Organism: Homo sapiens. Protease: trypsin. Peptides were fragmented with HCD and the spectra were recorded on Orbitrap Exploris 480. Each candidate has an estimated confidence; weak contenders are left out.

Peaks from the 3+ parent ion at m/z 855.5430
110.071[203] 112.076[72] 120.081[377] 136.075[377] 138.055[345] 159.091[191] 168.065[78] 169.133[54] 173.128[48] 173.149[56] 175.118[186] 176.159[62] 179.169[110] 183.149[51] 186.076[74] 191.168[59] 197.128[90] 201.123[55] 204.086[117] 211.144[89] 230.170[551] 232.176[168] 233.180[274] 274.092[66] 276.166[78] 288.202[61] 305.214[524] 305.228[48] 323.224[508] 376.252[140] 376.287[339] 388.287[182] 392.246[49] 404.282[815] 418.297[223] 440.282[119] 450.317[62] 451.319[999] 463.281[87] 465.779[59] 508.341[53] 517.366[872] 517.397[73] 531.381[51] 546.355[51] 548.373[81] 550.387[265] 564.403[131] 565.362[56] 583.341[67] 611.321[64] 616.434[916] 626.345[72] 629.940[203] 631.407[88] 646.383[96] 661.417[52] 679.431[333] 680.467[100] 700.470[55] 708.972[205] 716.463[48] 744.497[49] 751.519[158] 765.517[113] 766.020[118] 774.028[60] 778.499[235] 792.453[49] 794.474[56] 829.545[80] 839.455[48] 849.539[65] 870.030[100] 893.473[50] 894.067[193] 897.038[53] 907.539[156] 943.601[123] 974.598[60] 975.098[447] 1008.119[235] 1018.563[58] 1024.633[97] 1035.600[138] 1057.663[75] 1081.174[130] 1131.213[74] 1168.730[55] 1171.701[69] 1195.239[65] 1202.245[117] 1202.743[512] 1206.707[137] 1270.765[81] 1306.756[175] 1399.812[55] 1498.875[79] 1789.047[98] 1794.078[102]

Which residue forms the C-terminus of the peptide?
It is lysine (K).

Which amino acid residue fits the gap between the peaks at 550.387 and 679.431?
The residue mass of glutamate (E) is 129.043, which matches the gap of 129.044.

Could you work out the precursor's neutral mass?
Using (m/z − 1.00728) × 3, the mass is 2563.607 Da.

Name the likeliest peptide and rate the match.
1) (+304.21)-VIVPLK(+304.21)TGLQEVEVK(+304.21) [confident, 99%]

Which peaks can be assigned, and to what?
[(451.319, "y1"), (616.434, "b3"), (517.366, "b2"), (404.282, "b1"), (305.214, "intact tag"), (975.098, "y12^2+"), (376.287, "a1"), (679.431, "y3"), (550.387, "y2"), (1008.119, "b13^2+"), (778.499, "y4"), (708.972, "b8^2+"), (629.940, "b6^2+"), (894.067, "b11^2+"), (1306.756, "y9"), (907.539, "y5"), (1035.600, "y6"), (1081.174, "y14^2+"), (943.601, "b12^2+"), (766.020, "b9^2+ isotope"), (765.517, "b9^2+"), (680.467, "b7^2+"), (870.030, "y10^2+"), (1024.633, "y13^2+"), (197.128, "internal VP"), (211.144, "internal PL"), (829.545, "b10^2+"), (1057.663, "b14^2+"), (849.539, "precursor-H2O^3+"), (1018.563, "y6-NH3"), (169.133, "internal VP-CO"), (661.417, "y3-H2O"), (183.149, "internal PL-CO"), (744.497, "internal PLK(+304.21)T")]

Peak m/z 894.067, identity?
What appears at m/z 894.067 is b11^2+, namely the first 11 residues (VIVPLKTGLQE), charge 2+.

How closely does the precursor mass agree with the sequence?
The calculated m/z comes out at 855.5451, for an error of -2.4 ppm.

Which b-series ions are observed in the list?
b1, b2, b3, b6, b7, b8, b9, b10, b11, b12, b13 and b14.

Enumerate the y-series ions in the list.
y1, y2, y3, y4, y5, y6, y9, y10, y12, y13 and y14.